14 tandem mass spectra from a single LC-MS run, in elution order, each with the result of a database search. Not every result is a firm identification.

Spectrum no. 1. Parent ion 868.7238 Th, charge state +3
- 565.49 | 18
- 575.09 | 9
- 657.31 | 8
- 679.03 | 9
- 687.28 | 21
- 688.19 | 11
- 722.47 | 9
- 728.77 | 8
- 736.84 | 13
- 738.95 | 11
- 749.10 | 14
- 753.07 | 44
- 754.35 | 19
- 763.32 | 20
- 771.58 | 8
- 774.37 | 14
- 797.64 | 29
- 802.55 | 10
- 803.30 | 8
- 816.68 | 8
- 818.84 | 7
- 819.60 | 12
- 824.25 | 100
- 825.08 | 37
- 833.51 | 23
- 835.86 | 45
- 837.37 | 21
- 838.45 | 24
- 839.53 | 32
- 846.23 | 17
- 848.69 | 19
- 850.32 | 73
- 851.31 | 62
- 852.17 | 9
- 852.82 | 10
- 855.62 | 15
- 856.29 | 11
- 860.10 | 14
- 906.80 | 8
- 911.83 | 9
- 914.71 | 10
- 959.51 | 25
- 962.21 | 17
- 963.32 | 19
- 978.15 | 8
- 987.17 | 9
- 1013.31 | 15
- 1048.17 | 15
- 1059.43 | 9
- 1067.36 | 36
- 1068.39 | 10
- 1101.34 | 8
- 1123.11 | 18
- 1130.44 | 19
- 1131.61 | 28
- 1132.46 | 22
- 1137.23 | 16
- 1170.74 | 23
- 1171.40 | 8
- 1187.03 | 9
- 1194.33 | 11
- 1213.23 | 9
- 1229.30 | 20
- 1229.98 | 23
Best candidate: VN[+0.9840]KEC[+57.0215]C[+57.0215]HGDLLEC[+57.0215]ADDRAELAK
How sure: high
Not ruled out: VNKEC[+57.0215]C[+57.0215]HGDLLEC[+57.0215]ADDRAELAK selected as M+1 (very low)
Matched peaks for the leading candidate:
y18++ 1067.36
y19++ 1131.61
b16++ 959.51
y15++ 838.45
y6 687.28
b6-H2O 774.37
b20++ 1194.33
y6 13C 688.19
y7 802.55
y17++ 987.17
b12++ 728.77
y17-H2O++ 978.15
y16++ 906.80
b9 1101.34

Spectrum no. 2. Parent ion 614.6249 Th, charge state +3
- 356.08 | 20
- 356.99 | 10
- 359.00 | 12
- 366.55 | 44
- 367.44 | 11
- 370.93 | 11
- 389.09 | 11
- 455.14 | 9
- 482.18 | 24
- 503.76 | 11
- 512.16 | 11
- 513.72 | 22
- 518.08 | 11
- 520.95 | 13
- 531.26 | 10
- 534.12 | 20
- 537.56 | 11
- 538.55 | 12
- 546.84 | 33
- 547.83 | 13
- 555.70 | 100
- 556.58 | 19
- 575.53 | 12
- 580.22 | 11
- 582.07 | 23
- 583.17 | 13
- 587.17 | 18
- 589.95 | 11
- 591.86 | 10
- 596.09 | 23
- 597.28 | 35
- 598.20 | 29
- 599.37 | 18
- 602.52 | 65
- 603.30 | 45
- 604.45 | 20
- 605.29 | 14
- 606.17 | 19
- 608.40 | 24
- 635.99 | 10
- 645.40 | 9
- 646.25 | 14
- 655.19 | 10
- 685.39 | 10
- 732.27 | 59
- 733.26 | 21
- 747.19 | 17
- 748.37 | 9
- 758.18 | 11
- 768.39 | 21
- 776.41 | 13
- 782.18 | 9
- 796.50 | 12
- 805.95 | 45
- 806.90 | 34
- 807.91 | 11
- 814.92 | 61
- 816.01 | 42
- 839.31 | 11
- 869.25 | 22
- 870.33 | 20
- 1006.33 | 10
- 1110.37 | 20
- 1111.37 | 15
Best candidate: NVLGHMQ[+0.9840]QGGSPTPFDR
How sure: moderate
Not ruled out: NVLGHMQQ[+0.9840]GGSPTPFDR (very low)
Matched peaks for the leading candidate:
b11++ 555.70
y15++ 814.92
y6 732.27
y6++ 366.55
b11-H2O++ 546.84
y6 13C 733.26
y4 534.12
b11 1110.37
b11 13C 1111.37
y14++ 758.18
b10++ 512.16
y10++ 531.26
b8++ 455.14

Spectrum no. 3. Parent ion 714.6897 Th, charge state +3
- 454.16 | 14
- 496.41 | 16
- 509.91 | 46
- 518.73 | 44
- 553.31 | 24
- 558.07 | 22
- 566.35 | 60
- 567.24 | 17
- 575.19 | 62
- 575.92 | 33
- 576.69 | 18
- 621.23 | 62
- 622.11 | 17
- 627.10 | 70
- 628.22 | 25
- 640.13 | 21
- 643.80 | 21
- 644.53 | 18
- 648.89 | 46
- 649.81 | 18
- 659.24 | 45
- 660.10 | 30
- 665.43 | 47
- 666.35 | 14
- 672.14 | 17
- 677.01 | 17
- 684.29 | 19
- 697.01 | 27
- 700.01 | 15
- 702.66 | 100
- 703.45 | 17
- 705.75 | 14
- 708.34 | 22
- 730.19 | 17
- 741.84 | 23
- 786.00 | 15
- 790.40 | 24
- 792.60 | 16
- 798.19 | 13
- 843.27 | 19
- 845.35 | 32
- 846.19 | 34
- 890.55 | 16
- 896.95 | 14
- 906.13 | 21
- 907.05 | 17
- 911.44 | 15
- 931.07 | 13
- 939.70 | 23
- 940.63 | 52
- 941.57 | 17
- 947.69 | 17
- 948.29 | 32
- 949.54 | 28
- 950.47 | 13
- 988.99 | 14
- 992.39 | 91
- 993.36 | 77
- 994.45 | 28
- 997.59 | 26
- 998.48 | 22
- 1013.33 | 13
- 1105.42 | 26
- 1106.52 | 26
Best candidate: FN[+0.9840]GGGHINHTIFWTNLSPK selected as M+1
How sure: high
Matched peaks:
y8 992.39
y17+++ 627.10
b11++ 575.19
y18+++ 665.43
b12++ 648.89
y6 659.24
b10++ 518.73
y7 845.35
y18++ 997.59
y9 1105.42
y9++ 553.31
b13++ 741.84
y5 558.07
b16++ 906.13
b7 684.29
b14++ 792.60
y16++ 911.44
y13++ 786.00
b8 798.19

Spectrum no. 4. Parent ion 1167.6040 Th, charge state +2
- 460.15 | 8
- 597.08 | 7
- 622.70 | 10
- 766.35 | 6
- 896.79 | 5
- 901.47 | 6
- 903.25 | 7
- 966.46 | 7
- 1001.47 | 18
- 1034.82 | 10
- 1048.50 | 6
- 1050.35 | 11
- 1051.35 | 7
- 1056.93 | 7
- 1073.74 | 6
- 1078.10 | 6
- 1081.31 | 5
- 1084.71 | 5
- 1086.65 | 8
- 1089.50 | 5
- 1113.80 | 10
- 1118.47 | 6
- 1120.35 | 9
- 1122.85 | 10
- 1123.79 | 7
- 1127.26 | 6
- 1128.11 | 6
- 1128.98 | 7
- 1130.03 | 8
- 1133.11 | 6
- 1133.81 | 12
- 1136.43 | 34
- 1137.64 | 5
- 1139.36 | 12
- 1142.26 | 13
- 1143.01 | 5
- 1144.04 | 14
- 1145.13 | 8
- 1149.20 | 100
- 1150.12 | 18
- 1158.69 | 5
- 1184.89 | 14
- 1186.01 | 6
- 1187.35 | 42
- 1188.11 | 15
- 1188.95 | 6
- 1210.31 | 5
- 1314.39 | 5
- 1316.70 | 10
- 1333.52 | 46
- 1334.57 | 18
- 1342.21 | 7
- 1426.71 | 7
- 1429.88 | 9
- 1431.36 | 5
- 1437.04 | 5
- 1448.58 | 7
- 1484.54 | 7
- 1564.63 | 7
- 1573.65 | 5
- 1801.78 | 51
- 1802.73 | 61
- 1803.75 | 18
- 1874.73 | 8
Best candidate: YAGLKPEELPTCESLKDTIAR
How sure: moderate
Matched peaks:
y16 13C 1802.73
y16 1801.78
y12 1333.52
y12 13C 1334.57
b9 1001.47
y19++ 1050.35
y12-NH3 1316.70
b17 1874.73
y4 460.15
y8 903.25
y16++ 901.47
y10-NH3 1118.47
p-H2O++ 1158.69

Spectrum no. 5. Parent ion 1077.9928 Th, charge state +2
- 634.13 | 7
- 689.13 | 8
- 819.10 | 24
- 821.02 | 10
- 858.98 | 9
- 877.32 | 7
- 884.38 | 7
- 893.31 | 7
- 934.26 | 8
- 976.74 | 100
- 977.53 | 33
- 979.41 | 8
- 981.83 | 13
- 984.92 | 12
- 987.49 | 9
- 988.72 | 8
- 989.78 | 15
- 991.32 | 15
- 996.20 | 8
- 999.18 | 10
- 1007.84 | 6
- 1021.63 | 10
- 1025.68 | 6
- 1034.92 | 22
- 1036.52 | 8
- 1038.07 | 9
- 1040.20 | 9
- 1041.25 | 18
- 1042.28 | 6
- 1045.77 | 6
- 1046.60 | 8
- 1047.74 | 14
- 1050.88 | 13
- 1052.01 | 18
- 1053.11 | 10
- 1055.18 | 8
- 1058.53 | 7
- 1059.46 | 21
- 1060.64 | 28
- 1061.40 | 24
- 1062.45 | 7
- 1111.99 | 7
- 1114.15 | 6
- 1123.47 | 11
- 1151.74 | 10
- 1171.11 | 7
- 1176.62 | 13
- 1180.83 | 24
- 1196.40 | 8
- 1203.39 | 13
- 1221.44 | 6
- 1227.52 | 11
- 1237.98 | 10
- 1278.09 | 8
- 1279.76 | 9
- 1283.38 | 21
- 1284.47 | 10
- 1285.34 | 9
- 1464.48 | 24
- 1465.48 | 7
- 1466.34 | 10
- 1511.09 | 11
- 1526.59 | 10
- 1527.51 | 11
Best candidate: GQ[+0.9840]IEEAGWSYVGGWTGQGGSK
How sure: low
Matched peaks:
y13 1283.38
b11-H2O 1203.39
y19++ 984.92
y15 13C 1527.51
y15 1526.59
y13 13C 1284.47
y10 934.26
y12 1196.40
y7 634.13
y9 877.32
b11 1221.44

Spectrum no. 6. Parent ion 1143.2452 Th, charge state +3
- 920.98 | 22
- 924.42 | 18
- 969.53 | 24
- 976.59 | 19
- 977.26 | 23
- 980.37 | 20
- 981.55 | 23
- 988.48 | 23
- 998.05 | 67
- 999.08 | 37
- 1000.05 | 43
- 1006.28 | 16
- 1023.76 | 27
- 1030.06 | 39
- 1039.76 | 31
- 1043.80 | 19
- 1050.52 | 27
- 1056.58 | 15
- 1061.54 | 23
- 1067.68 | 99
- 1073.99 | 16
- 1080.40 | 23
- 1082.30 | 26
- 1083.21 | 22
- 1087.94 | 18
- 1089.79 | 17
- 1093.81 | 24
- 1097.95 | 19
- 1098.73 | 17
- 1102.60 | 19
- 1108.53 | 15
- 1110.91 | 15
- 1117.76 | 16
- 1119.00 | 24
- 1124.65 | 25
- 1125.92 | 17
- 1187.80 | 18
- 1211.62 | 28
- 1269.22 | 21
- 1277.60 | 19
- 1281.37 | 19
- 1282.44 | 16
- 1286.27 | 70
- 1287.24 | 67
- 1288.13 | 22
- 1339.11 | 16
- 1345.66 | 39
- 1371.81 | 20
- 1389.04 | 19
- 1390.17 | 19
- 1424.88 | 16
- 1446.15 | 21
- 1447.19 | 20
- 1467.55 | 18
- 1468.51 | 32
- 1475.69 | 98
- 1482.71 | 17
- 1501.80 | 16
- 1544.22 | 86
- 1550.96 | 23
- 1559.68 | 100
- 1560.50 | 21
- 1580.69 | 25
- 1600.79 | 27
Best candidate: N[+0.9840]IIHGSDSVESAEKEIHLWFKPEELIDYK
How sure: very low
Not ruled out: NIIHGSDSVESAEKEIHLWFKPEELIDYK selected as M+1 (very low)
Matched peaks for the leading candidate:
b27++ 1559.68
y25++ 1475.69
y26++ 1544.22
y22++ 1345.66
b14 1468.51
b21++ or b12 1211.62
y12 1580.69
y15++ 980.37
y10 1281.37
b24++ 1389.04
y11 1467.55
b9 or b17++ 924.42
y8 1006.28
y10 13C 1282.44
b19++ 1073.99

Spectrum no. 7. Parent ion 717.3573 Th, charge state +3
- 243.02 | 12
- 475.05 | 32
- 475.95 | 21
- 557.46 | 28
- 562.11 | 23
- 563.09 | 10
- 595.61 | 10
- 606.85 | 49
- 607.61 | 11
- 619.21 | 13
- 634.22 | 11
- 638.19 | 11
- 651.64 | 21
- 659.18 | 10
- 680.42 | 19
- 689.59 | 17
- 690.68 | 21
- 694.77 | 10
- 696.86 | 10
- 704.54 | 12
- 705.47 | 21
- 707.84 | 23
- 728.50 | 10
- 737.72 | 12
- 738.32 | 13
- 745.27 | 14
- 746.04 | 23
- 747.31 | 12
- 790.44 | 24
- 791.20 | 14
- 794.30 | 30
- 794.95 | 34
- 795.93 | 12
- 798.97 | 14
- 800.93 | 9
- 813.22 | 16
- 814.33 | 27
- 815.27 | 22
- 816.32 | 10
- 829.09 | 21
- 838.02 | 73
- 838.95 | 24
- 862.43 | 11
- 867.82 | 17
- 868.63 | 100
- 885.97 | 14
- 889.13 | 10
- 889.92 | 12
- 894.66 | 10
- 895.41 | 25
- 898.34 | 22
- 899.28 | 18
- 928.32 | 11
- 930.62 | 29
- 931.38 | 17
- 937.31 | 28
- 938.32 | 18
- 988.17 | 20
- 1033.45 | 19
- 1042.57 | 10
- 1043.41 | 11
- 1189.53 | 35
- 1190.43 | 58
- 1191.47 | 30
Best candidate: RGTGGVDTAAVGAVFDISNADR selected as M+1
How sure: low
Not ruled out: RGTGGVDTAAVGAVFDISN[+0.9840]ADR (very low); RGTGGVDTAAVGAVFDISNADR[+0.9840] (very low)
Matched peaks for the leading candidate:
b18++ 838.02
b14++ 606.85
y4 475.05
b17++ 794.30
b20++ 930.62
y8 937.31
b13++ 557.46
y5 562.11
b21++ or y21-H2O++ 988.17
b15++ 680.42
y8 13C 938.32
b19-H2O++ 885.97
b16++ 737.72
y5 13C 563.09

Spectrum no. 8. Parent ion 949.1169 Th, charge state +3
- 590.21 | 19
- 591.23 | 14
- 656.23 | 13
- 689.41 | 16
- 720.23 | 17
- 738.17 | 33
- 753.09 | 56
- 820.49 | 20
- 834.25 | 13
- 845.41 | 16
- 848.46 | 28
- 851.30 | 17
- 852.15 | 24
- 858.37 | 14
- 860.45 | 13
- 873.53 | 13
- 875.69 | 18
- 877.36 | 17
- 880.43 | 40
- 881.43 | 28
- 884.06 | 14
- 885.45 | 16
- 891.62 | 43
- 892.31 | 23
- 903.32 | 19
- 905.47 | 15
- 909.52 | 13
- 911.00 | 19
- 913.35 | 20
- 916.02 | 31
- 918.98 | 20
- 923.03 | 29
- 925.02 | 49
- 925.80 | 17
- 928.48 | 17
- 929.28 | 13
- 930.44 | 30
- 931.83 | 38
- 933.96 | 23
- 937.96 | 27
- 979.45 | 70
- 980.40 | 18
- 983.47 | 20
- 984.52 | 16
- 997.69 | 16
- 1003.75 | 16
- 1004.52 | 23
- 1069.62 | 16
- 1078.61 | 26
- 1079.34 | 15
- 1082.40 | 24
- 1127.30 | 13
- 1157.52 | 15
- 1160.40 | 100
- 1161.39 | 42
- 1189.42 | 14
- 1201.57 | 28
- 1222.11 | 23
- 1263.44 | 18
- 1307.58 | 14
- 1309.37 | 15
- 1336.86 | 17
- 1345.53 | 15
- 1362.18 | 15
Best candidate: DSCYLTWKEPLDDGGSVVTNYVVER
How sure: high
Matched peaks:
y8 979.45
y17++ 925.02
y7 880.43
y7 13C 881.43
y9 1078.61
b22++ 1222.11
b17++ 933.96
b18++ 983.47
y8 13C 980.40
y21++ 1189.42
y16++ 860.45

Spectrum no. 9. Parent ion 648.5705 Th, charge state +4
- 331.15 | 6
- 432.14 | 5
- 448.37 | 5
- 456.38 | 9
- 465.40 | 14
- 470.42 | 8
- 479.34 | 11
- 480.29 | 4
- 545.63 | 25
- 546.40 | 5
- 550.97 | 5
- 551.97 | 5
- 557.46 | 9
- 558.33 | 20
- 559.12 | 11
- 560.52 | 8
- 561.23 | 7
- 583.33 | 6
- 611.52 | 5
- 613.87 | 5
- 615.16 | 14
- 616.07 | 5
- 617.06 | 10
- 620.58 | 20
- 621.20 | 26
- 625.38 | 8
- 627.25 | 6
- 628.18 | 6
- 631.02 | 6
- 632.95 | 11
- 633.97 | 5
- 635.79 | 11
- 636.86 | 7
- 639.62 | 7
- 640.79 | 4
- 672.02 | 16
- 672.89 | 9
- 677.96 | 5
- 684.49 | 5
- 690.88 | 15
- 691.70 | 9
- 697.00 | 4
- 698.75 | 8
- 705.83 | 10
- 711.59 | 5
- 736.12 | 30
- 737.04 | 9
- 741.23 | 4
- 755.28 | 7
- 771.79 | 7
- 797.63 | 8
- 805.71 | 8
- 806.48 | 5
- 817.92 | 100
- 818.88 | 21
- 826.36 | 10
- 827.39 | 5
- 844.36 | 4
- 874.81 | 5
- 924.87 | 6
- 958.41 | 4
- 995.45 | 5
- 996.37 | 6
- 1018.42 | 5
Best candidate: AKELWDTLYQ[+0.9840]LETDKFEFGEK
How sure: high
Matched peaks:
y13++ 817.92
y12++ 736.12
y11++ 672.02
y10++ 615.16
b8++ 479.34
b7-H2O 826.36
b10++ 625.38
b7 844.36

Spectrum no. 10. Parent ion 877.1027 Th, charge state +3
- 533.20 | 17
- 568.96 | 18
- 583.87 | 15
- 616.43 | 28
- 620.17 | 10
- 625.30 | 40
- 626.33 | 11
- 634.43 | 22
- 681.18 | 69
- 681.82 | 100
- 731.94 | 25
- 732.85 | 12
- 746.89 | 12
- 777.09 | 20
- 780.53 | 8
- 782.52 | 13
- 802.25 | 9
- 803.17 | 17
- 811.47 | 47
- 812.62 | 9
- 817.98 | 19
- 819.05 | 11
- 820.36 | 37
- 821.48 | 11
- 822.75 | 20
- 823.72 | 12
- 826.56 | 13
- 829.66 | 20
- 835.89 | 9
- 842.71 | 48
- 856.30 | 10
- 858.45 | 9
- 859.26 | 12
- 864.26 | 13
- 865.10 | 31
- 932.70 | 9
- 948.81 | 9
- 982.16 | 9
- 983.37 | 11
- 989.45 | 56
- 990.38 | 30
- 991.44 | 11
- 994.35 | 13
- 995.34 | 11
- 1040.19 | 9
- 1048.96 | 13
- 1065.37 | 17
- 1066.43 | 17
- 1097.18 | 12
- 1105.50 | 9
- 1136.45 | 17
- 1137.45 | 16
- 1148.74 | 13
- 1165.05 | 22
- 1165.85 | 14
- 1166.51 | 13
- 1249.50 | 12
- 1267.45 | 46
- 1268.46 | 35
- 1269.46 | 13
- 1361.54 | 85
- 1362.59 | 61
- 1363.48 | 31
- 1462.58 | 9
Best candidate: GHN[+0.9840]GWVTQIATTPQFPDMILSASR selected as M+1
How sure: high
Matched peaks:
y12++ 681.82
y12 1361.54
y12 13C 1362.59
y9 989.45
b15-H2O++ 811.47
b12 1267.45
b12-H2O++ 625.30
b15++ 820.36
b12 13C 1268.46
y9 13C 990.38
y13++ 731.94
b12++ 634.43
y15++ 817.98
b10 1065.37
y10 1136.45
y5 533.20
b11++ 583.87
b8-NH3 864.26
b21++ 1148.74
b11 1166.51
y14++ 782.52
b9 994.35
b14++ 746.89
b12-H2O 1249.50
y13 1462.58

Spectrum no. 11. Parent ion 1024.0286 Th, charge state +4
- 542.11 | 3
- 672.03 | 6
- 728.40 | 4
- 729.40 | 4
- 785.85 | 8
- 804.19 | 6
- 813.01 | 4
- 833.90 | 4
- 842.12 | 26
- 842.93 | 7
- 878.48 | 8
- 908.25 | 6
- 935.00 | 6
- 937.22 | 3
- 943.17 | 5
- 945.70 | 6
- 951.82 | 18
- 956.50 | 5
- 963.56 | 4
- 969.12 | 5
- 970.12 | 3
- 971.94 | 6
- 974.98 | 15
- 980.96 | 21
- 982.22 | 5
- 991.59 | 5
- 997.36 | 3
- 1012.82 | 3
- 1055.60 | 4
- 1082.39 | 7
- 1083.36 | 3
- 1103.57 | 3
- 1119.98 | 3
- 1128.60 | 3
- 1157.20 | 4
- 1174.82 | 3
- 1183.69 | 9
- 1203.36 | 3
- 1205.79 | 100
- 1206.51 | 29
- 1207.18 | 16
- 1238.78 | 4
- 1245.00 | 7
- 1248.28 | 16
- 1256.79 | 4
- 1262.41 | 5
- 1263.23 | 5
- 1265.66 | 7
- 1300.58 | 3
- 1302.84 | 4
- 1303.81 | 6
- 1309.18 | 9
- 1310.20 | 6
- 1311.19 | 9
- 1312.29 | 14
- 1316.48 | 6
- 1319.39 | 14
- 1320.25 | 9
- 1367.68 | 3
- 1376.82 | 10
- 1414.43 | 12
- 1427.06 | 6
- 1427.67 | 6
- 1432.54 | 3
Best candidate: HLEGMSDQAIMELNLPTGIPIVYELDQNLKPTKPMR selected as M+1
How sure: moderate
Matched peaks:
y21++ 1205.79
b15++ or y22+++ 842.12
y23++ 1319.39
b14++ or y13++ 785.85
b10 1082.39
y6 729.40
y20++ 1157.20
b10 13C 1083.36

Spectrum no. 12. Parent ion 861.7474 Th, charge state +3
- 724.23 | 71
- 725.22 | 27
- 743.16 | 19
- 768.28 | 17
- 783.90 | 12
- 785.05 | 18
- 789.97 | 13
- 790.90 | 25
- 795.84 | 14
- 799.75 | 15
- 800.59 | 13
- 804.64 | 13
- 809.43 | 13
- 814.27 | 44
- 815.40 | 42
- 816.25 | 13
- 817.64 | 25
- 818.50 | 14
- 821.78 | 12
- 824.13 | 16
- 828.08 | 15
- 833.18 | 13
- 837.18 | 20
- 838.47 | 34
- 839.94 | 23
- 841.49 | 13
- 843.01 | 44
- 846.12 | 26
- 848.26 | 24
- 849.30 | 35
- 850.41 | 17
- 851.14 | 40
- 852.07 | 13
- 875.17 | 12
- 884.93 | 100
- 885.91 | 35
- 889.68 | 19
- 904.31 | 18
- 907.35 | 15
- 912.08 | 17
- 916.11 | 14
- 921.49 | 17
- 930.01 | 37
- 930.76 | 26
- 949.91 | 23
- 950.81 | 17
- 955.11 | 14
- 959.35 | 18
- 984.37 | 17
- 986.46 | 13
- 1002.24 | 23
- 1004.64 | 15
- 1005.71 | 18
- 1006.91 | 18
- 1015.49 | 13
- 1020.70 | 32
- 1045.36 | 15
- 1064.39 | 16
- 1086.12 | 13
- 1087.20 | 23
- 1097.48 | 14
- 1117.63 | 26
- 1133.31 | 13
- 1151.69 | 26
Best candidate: LFEYGGFPPEANYLFLGDYVDR selected as M+1
How sure: very low
Matched peaks:
y15++ 884.93
y6 724.23
b7 814.27
b16++ 930.01
y6 13C 725.22
y8 984.37
y9 or b19++ 1097.48
y18++ 1015.49

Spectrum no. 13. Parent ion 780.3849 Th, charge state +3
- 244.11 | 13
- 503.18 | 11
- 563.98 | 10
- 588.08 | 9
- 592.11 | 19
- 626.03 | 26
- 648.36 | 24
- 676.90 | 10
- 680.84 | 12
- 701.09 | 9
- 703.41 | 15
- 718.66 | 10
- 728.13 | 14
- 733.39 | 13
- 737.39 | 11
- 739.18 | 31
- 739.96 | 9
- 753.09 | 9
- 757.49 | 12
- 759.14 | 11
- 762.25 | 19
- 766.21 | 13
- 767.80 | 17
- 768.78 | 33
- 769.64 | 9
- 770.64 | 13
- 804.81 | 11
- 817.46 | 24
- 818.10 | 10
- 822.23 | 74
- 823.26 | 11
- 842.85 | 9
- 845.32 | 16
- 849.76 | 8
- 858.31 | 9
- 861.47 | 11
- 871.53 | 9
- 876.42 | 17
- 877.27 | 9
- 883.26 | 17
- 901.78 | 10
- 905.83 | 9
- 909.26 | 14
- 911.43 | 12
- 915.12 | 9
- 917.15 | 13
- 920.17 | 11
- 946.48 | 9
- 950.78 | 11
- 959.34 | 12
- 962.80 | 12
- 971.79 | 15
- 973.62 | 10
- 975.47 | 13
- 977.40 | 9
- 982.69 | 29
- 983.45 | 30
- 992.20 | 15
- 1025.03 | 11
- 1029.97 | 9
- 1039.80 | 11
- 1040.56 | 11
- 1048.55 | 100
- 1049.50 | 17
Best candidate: VAMQDATAQMAMLQ[+0.9840]FISSGLPK
How sure: very low
Not ruled out: VAMQ[+0.9840]DATAQMAMLQFISSGLPK (very low); VAMQDATAQ[+0.9840]MAMLQFISSGLPK (very low)
Matched peaks for the leading candidate:
b20++ 1048.55
b16++ 876.42
b19++ 992.20
y2 244.11
b17++ 920.17
y9 977.40

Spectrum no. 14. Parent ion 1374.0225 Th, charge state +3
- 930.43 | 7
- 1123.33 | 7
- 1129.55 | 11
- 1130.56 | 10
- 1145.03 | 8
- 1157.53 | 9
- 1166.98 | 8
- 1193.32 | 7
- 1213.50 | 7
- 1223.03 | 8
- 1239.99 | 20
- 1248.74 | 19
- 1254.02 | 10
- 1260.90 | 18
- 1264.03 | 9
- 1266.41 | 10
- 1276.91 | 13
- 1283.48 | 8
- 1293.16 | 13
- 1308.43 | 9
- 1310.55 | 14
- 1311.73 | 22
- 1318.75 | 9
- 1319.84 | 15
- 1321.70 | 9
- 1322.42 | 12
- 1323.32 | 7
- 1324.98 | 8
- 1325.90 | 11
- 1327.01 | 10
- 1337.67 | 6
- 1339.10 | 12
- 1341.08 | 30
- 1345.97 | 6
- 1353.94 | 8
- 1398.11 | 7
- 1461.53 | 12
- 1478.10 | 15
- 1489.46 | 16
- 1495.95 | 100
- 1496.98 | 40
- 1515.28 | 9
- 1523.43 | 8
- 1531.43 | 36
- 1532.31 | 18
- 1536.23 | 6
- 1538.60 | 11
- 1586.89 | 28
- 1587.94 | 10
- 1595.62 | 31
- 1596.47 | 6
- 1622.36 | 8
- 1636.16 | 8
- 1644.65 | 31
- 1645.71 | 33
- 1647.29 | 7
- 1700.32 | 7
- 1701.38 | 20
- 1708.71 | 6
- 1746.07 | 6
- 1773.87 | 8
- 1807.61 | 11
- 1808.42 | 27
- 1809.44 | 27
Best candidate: DFLQAQQVQAPVELYSDWLTVGHVDEFMTFIPIPGK selected as M+1
How sure: low
Matched peaks:
y26++ 1495.95
y27++ 1531.43
y29++ 1644.65
y28++ 1595.62
y32++ 1808.42
y33+++ 1248.74
y22++ 1276.91
b10 1129.55
b20++ 1166.98
b8 930.43

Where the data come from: Protein digestion was performed with trypsin. How were the ions fragmented? By CID. Fragment m/z values are accurate only to about 0.5.